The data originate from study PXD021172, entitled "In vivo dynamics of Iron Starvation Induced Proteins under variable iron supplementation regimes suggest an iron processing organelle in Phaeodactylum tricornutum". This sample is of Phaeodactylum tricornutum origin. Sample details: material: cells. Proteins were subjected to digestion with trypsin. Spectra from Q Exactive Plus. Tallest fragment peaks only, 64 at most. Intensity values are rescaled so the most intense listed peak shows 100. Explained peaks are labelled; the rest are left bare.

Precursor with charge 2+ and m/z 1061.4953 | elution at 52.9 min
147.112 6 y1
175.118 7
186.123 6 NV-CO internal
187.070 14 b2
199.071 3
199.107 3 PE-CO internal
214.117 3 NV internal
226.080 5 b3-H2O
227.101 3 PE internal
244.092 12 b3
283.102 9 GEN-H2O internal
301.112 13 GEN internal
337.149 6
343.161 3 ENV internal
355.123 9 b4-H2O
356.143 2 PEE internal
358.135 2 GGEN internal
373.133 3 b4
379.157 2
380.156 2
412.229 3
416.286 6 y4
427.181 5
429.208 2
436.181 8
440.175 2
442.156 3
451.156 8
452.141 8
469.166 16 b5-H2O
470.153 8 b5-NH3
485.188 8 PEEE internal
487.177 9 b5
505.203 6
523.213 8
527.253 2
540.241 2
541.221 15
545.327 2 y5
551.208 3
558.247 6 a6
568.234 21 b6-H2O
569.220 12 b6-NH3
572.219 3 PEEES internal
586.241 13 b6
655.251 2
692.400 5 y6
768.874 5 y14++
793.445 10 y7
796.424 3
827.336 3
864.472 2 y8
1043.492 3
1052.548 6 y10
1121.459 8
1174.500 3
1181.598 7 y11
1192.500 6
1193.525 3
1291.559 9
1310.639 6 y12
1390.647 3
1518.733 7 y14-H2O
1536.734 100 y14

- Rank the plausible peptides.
  EGGENVPEEESTATFEAVVK 0.99